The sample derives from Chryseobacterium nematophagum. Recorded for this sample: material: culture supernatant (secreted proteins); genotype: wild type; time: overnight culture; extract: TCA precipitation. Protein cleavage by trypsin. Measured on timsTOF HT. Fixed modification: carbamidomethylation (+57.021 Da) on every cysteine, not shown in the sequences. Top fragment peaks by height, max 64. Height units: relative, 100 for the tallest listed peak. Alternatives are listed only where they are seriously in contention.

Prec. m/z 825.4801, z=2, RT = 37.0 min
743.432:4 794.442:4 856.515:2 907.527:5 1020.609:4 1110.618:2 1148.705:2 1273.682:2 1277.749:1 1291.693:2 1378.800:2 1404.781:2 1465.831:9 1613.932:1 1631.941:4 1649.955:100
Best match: AISTEKLINGTYIVK, 99%
Modifications: none
Formula: C75H128N18O23
Theoretical neutral mass: 1648.9400 Da
Bonds covered: 9 of 14
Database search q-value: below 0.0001
Protein: T9SS C-terminal target domain-containing protein (D1632_13320, A0A3M7L755)
Residues: 836-850
Order not shown by the fragments: A1-I2, N9-Y12, V14-K15
Matched peaks: 794.442 (y7) | 907.527 (y8) | 1020.609 (y9) | 1148.705 (y10) | 1277.749 (y11) | 1378.800 (y12) | 1465.831 (y13) | 743.432 (b7) | 856.515 (b8) | 1291.693 (b12) | 1404.781 (b13) | 1110.618 (b11-H2O) | 1273.682 (b12-H2O) | 1649.955 (parent)